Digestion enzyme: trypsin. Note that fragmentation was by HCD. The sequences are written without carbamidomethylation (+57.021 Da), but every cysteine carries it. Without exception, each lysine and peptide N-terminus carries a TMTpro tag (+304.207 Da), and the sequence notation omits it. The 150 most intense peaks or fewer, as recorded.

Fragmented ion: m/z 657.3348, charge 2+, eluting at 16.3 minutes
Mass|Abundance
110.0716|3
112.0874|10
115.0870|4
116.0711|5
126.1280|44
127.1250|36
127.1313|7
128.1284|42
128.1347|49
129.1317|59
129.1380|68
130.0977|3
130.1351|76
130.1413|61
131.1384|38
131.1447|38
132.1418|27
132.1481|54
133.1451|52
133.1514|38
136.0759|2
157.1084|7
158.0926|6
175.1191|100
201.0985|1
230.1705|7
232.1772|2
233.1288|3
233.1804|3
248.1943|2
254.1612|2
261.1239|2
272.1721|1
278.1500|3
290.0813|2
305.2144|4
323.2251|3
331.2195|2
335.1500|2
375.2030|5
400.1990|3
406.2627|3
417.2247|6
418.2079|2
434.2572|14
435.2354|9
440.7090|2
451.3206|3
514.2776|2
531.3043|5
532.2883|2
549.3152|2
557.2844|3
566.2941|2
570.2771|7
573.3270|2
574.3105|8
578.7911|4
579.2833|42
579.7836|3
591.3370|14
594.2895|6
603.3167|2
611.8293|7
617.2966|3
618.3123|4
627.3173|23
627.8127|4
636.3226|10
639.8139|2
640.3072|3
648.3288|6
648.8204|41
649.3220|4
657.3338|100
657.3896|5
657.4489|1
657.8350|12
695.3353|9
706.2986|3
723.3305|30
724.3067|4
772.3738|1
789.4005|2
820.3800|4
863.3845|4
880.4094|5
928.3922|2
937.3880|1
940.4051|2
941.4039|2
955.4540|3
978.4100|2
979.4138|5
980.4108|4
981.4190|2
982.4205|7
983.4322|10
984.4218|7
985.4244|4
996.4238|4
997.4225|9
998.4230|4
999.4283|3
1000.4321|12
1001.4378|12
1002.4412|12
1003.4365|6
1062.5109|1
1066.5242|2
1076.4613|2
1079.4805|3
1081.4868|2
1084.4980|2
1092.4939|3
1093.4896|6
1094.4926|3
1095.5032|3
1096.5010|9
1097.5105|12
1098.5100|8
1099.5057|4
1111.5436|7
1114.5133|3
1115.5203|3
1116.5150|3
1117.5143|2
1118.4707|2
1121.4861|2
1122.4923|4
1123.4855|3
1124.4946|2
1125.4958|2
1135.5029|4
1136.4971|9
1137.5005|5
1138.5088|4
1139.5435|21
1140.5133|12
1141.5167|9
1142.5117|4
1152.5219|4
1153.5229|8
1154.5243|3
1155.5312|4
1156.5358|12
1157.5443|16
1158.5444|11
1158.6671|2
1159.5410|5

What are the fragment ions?
y1 = 175.1191, precursor++ = 657.3338, reporter ion = 130.1351, reporter ion = 129.1380, reporter ion = 130.1413, reporter ion = 129.1317, reporter ion = 132.1481, reporter ion = 133.1451, reporter ion = 128.1347, reporter ion = 126.1280, reporter ion = 128.1284, precursor-NH3++ = 648.8204, reporter ion = 133.1514, reporter ion = 131.1384, reporter ion = 131.1447, reporter ion = 127.1250, b3 = 723.3305, reporter ion = 132.1418, b6 = 1139.5435, y4 = 591.3370, b1 = 434.2572, precursor++ isotope = 657.8350, R-NH3 immonium = 112.0874, a3 = 695.3353, y4-NH3 = 574.3105, reporter ion = 127.1313, b6++ = 570.2771, y1-H2O = 157.1084, b2 = 594.2895, int PYR = 417.2247, precursor-H2O++ = 648.3288, y1-NH3 = 158.0926, y6 = 880.4094, b4 = 820.3800, whole tag = 305.2144, precursor-NH3++ isotope = 649.3220, y6-NH3 = 863.3845, a1 = 406.2627, int PY-CO = 233.1288, int PY = 261.1239, y6++ = 440.7090, y4-H2O = 573.3270, a2 = 566.2941, int CE = 290.0813, y2 = 331.2195, Y immonium = 136.0759

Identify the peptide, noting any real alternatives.
ECEPYRR (98%)

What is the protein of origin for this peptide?
Cell cycle control protein 50A (TMEM30A, Q9NV96, Homo sapiens), residues 156 to 162.

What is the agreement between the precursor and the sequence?
theoretical_mz=657.3332; error=+2.4 ppm.

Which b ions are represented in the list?
b1, b2, b3, b4 and b6.

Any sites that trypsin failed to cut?
1 in total, after R6.